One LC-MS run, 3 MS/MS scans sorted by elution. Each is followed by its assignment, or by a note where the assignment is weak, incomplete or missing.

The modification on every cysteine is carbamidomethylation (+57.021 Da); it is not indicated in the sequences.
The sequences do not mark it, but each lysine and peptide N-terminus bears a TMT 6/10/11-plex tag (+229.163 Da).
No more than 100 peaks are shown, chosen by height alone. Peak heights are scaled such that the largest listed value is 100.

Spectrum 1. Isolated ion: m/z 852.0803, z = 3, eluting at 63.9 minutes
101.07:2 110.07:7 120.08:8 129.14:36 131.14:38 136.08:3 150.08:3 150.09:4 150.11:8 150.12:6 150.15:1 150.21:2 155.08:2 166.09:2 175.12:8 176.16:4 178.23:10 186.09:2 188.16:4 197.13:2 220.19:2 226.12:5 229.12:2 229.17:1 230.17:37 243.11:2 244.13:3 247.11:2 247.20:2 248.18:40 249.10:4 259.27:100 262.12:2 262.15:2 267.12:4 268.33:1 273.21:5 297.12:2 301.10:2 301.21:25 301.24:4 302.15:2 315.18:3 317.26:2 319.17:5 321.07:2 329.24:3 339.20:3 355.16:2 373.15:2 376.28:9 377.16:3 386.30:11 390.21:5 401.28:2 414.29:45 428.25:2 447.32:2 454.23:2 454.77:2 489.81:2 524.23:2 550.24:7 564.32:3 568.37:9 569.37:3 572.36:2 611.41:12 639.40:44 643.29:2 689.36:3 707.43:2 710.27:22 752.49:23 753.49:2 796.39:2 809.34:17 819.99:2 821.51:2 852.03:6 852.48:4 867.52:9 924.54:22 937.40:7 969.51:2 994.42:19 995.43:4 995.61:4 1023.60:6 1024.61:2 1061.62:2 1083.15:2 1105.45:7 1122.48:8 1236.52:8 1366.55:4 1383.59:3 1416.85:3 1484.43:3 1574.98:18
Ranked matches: {"AIPGALN[+0.9840]GVM[+15.9949]FNQGQVCCAGSR as its M+1 isotope": 0.90}
Identified fragments: 101.07 immonium Q, 120.08 immonium F, 129.14 reporter ion, 131.14 reporter ion, 155.08 int. PG, 175.12 y1, 186.09 int. QG, 226.12 int. PGA, 229.12 int. LN[+0.9840], 230.17 whole tag, 243.11 int. NQ, 247.11 int. VM[+15.9949], 262.12 int. FN, 262.15 y2, 273.21 a1, 301.21 b1, 302.15 y3-NH3, 319.17 y3, 321.07 int. CC, 339.20 int. IPGA, 386.30 a2, 390.21 y4, 414.29 b2, 454.23 int. PGALN[+0.9840], 550.24 y5, 568.37 b4, 569.37 b4 isotope, 611.41 a5, 639.40 b5, 710.27 y6, 752.49 b6, 753.49 b6 isotope, 809.34 y7, 867.52 b7, 924.54 b8, 937.40 y8, 994.42 y9, 995.43 y9 isotope, 995.61 a9, 1023.60 b9, 1024.61 b9 isotope, 1105.45 y10-NH3, 1122.48 y10, 1236.52 y11, 1383.59 y12

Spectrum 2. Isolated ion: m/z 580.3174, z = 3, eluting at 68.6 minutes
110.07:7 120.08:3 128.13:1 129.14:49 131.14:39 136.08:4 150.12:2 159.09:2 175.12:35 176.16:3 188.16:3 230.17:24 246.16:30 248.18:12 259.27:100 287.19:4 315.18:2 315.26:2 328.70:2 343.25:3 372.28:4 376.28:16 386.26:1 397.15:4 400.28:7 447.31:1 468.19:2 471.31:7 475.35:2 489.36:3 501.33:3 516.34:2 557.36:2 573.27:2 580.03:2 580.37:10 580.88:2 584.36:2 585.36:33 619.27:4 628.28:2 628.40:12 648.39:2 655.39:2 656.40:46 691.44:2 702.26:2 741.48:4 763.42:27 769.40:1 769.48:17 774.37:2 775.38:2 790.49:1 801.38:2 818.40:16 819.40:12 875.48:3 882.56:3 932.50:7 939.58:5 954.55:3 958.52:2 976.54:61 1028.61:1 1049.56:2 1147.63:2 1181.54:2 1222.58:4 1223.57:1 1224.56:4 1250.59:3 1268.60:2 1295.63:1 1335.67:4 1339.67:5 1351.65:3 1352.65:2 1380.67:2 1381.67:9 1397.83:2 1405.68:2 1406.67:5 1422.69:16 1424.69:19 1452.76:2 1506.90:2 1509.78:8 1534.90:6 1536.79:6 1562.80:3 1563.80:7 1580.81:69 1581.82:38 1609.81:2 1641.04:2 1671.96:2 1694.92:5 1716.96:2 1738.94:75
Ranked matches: unassigned

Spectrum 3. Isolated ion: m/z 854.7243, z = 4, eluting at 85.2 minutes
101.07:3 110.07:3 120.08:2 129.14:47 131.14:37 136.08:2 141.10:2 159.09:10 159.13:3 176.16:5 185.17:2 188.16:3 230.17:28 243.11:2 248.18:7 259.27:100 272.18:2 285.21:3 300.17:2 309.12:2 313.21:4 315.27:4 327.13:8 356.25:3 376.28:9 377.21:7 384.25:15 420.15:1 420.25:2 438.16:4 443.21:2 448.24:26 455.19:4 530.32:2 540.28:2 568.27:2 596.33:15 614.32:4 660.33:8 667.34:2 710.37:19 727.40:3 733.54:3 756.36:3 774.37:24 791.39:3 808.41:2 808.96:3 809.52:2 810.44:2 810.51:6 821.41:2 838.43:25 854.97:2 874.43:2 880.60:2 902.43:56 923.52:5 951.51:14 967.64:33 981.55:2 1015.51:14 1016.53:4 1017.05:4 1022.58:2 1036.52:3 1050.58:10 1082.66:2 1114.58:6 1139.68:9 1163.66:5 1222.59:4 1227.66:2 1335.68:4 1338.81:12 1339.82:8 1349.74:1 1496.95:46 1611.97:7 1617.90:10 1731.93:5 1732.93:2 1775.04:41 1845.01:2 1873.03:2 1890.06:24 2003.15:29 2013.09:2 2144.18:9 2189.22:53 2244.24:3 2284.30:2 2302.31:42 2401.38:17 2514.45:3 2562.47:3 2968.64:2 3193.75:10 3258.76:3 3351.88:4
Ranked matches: {"M[+15.9949]APN[+0.9840]NQLVIWLDYDKGDSFKK": 0.95}
Identified fragments: 101.07 immonium Q, 120.08 immonium F, 129.14 reporter ion, 131.14 reporter ion, 136.08 immonium Y, 159.09 immonium W, 230.17 whole tag, 243.11 int. NQ, 272.18 int. IW-CO, 300.17 int. IW, 327.13 int. PN[+0.9840]N, 376.28 y1, 377.21 b1, 384.25 b2-CH4SO, 420.25 a2, 448.24 b2, 455.19 int. PN[+0.9840]NQ, 530.32 int. DKG, 568.27 int. PN[+0.9840]NQL, 596.33 b4-CH4SO, 660.33 b4, 667.34 int. PN[+0.9840]NQLV, 710.37 b5-CH4SO, 733.54 y2, 756.36 b5-H2O, 774.37 b5, 838.43 b6-CH4SO, 874.43 a6, 880.60 y3, 902.43 b6, 951.51 b7-CH4SO, 967.64 y4, 1015.51 b7, 1050.58 b8-CH4SO, 1082.66 y5, 1114.58 b8, 1139.68 y6, 1163.66 b9-CH4SO, 1227.66 b9, 1349.74 b10-CH4SO, 1496.95 y7, 1611.97 y8, 1775.04 y9, 1873.03 y10-NH3, 1890.06 y10, 2003.15 y11, 2189.22 y12, 2284.30 y13-H2O, 2302.31 y13, 2401.38 y14, 2514.45 y15, 2968.64 y19

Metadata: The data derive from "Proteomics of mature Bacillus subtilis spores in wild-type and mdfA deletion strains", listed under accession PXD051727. Organism: Bacillus subtilis PY79. Sample conditions: strain: PY79; material: mature spores; extract: high pH reversed-phase peptide fraction; fraction: 6. The peptides result from digestion with trypsin. Acquisition instrument: Orbitrap Fusion.